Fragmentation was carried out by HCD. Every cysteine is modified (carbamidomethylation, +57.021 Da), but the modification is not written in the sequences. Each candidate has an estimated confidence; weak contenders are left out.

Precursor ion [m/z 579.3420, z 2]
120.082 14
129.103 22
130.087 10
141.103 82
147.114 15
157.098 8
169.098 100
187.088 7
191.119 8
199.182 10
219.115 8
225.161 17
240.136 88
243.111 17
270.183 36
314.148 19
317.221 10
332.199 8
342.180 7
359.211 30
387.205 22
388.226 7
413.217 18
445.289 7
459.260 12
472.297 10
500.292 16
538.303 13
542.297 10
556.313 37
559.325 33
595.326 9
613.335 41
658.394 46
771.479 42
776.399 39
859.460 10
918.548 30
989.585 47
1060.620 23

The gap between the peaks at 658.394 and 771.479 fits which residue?
For a gap of 113.085, the match is leucine or isoleucine (L/I), with residue mass 113.084.

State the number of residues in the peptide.
Peptide length = 11 residues.

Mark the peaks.
147.114 [y1 +K], 317.221 [y3 +AV], 559.325 [y5 +NQ], 658.394 [y6 +V], 771.479 [y7 +L], 918.548 [y8 +F], 989.585 [y9 +A], 1060.620 [y10 +A], 169.098 [b2 +PA], 240.136 [b3 +A], 387.205 [b4 +F], 500.292 [b5 +L], 129.103 [y1-18], 130.087 [y1-17], 542.297 [y5-17], 141.103 [a2], 359.211 [a4], 472.297 [a5], 191.119 [AF-28 internal], 219.115 [AF internal], 243.111 [NQ internal], 314.148 [NQA internal], 332.199 [AFL internal], 342.180 [VNQ internal], 413.217 [VNQA internal], 120.082 [F immonium]

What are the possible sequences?
PAAFLVNQAVK (confidence 99%)

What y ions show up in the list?
y1, y3, y5, y6, y7, y8, y9 and y10.

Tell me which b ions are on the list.
b2, b3, b4 and b5.

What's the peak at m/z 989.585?
m/z 989.585 = y9; the last 9 residues (AFLVNQAVK), charge 1+.